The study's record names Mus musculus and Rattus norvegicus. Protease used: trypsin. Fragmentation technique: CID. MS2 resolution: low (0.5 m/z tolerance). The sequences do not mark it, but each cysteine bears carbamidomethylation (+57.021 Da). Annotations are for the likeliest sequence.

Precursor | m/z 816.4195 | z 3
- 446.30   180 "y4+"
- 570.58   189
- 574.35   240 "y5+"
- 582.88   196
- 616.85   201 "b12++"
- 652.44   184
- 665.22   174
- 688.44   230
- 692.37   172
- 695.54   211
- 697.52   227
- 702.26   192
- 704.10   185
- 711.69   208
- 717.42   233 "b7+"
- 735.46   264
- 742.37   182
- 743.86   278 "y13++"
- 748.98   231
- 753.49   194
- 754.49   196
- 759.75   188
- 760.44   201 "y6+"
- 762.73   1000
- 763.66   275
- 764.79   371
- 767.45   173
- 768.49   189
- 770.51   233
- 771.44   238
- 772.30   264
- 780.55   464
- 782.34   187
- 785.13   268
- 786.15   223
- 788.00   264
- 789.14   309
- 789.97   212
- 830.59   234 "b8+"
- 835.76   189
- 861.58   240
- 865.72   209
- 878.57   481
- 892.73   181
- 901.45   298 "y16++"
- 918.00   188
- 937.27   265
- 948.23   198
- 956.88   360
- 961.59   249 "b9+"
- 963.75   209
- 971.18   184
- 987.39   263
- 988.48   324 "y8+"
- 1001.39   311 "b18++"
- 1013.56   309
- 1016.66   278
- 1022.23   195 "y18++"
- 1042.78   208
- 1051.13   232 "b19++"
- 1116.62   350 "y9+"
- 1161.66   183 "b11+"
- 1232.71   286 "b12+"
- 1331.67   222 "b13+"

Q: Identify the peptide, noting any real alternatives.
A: GFSILQAIMEAAVQNNWQVTAR
How sure: 0.99

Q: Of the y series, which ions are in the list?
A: y4, y5, y6, y8, y9, y13, y16 and y18.